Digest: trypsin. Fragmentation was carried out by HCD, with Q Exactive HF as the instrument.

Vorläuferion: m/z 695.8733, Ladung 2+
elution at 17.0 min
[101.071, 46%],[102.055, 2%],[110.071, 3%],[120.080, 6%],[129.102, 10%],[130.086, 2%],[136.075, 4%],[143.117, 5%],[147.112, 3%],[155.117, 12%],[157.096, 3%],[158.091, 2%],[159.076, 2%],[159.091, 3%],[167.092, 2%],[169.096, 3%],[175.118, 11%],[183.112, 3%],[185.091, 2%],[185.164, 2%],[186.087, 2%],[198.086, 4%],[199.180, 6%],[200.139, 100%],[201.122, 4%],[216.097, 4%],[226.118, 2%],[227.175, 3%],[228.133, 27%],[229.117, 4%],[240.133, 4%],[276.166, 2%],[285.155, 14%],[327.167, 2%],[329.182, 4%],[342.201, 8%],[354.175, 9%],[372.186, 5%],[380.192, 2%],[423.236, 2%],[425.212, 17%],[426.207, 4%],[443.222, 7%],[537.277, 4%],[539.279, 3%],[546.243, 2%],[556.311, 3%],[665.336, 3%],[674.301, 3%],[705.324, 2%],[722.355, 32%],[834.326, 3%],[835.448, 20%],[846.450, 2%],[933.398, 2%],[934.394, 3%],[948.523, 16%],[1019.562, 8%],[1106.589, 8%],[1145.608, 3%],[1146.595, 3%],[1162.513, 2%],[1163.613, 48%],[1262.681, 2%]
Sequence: (cam)-AVGSALIGQNFTR, moderate
Neutral mass: 1389.732 Da
Interpreted peaks: 101.07: a1, 120.08: immonium F, 129.10: internal VG-CO, 157.10: internal VG, 158.09: y1-NH3, 159.08: internal SA, 175.12: y1, 186.09: internal GQ, 198.09: internal GSA-H2O, 199.18: internal LI-CO, 200.14: a2, 216.10: internal GSA, 227.18: internal LI, 228.13: b2, 276.17: y2, 285.16: b3, 329.18: internal GSAL, 354.18: b4-H2O, 372.19: b4, 423.24: y3, 425.21: b5-H2O, 443.22: b5, 537.28: y4, 556.31: b6, 665.34: y5, 705.32: y6-NH3, 722.36: y6, 948.52: y8, 1019.56: y9, 1106.59: y10, 1145.61: y11-H2O, 1146.60: y11-NH3, 1163.61: y11, 1262.68: y12